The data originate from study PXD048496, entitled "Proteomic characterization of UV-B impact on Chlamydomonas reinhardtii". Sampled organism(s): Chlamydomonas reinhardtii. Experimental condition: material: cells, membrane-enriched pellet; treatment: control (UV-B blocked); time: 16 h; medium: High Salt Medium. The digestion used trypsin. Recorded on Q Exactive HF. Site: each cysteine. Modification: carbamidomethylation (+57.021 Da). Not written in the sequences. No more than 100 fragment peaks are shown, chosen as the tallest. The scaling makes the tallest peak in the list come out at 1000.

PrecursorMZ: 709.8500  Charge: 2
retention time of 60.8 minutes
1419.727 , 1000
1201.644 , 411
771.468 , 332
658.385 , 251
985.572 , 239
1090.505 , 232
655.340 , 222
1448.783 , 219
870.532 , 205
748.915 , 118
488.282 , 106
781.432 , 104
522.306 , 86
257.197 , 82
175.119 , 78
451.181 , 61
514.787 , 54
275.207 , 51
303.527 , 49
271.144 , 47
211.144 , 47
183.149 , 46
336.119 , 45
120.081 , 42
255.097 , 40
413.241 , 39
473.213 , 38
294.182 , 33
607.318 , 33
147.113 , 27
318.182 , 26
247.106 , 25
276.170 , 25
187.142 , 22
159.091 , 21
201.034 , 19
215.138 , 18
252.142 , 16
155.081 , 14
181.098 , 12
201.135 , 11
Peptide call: GCSEDVLGILAER
How sure: 0.99
Could also be: none in contention
Chemical formula: C58H99N17O22S; Monoisotopic mass: 1417.6871 Da; Backbone bonds with an ion: 7 of 12; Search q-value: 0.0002; Species: Chlamydomonas reinhardtii; Stretches of unproven order: G1-C2, S3-E4, G8-I9, L10-E12
Fragment assignments: y1 at 175.119; y4 at 488.282; y6 at 658.385; y7 at 771.468; y8 at 870.532; y9 at 985.572; y11 at 1201.644